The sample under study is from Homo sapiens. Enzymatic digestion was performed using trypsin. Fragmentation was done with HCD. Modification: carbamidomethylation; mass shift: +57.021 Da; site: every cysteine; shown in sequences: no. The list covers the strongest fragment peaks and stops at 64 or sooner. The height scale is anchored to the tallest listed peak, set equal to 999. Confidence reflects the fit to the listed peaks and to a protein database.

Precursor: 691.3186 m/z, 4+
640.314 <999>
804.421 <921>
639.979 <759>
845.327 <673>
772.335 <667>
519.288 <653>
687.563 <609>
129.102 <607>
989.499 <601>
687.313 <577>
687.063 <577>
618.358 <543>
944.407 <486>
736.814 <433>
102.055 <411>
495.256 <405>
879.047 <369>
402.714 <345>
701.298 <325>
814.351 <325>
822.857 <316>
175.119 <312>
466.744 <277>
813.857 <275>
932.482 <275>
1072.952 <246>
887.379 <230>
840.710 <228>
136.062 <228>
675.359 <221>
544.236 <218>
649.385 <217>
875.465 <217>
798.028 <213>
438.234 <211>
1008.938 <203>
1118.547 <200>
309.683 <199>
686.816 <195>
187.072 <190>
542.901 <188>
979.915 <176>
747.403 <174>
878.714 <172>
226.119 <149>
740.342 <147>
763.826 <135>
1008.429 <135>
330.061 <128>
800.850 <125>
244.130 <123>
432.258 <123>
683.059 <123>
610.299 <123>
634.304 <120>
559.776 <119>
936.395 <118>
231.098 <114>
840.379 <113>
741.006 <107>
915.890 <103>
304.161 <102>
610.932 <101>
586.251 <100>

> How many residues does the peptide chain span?
It has 27 residues.

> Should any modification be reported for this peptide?
Modifications to report: none.

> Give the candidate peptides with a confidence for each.
KDQGDGEDSRSPEAATEGGAGEVSKER
Confidence: confident

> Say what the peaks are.
102.055 → imm E
175.119 → y1
187.072 → internal-GE
226.119 → b2-H2O
231.098 → internal-TE
244.130 → b2
304.161 → y2
309.683 → y5++
402.714 → y7++
432.258 → y3
438.234 → y8++
466.744 → y9++
495.256 → y10++
519.288 → y4
544.236 → b5
559.776 → y11++
610.299 → y12++
610.932 → b18+++
618.358 → y5
639.979 → y19+++
640.314 → y19+++ M+1
686.816 → parent-H2O++++
687.063 → parent-NH3++++
687.313 → parent-NH3++++ M+1
687.563 → parent-NH3++++ M+2
701.298 → b13++
736.814 → b14++
740.342 → y22+++
747.403 → y6
763.826 → b15-NH3++
772.335 → b15++
804.421 → y7
813.857 → b16-H2O++
814.351 → b16-NH3++
822.857 → b16++
840.379 → y25+++
840.710 → y25+++ M+1
845.327 → b8
875.465 → y8
878.714 → y26+++
879.047 → y26+++ M+1
887.379 → b17++
915.890 → b18++
932.482 → y9
944.407 → b19++
979.915 → b20++
989.499 → y10
1008.429 → b21++
1008.938 → b21++ M+1
1072.952 → b22++
1118.547 → y11

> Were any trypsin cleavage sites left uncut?
The peptide has 3, after K1, R10 and K25.

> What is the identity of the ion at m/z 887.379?
That peak, m/z 887.379, is b17++: the first 17 residues (KDQGDGEDSRSPEAATE), charge 2+.